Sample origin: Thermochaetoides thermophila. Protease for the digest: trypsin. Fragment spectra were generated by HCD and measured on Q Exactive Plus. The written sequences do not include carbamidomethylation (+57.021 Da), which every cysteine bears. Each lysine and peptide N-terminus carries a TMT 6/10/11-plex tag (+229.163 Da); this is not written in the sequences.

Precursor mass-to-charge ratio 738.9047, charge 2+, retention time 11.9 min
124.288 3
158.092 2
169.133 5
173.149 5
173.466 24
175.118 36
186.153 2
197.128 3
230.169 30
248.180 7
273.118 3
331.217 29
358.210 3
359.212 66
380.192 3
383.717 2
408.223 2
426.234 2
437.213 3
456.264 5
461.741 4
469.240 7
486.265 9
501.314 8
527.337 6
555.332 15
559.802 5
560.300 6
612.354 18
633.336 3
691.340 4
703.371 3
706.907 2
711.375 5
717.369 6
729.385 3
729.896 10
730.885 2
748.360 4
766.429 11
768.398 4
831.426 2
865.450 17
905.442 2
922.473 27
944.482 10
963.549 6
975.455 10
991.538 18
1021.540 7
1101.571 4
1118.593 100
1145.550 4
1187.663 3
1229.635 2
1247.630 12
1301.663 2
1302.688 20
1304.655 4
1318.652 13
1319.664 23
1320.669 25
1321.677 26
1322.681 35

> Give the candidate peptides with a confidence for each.
EPVGPGPQPVDR
Probability: 99%

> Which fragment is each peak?
175.118 y1 +R, 486.265 y4 +PVD, 711.375 y6 +PQ, 768.398 y7 +G, 865.450 y8 +P, 922.473 y9 +G, 461.741 y9(2+), 1021.540 y10 +V, 1118.593 y11 +P, 559.802 y11(2+), 359.212 b1 +E, 456.264 b2 +P, 555.332 b3 +V, 612.354 b4 +G, 766.429 b6 +PG, 991.538 b8 +PQ, 1187.663 b10 +PV, 1302.688 b11 +D, 158.092 y1-17, 273.118 y2-17, 469.240 y4-17, 905.442 y9-17, 1101.571 y11-17, 331.217 a1, 527.337 a3, 963.549 a8, 729.896 prec-18(2+), 169.133 int. PV-28, 197.128 int. PV, 380.192 int. PGPQ, 408.223 int. PVGPG, 230.169 cleaved tag, 560.300 y11(2+) isotope

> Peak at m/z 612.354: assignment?
m/z 612.354 corresponds to b4, i.e. the first 4 residues (EPVG), charge 1+.

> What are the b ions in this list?
b1, b2, b3, b4, b6, b8, b10 and b11.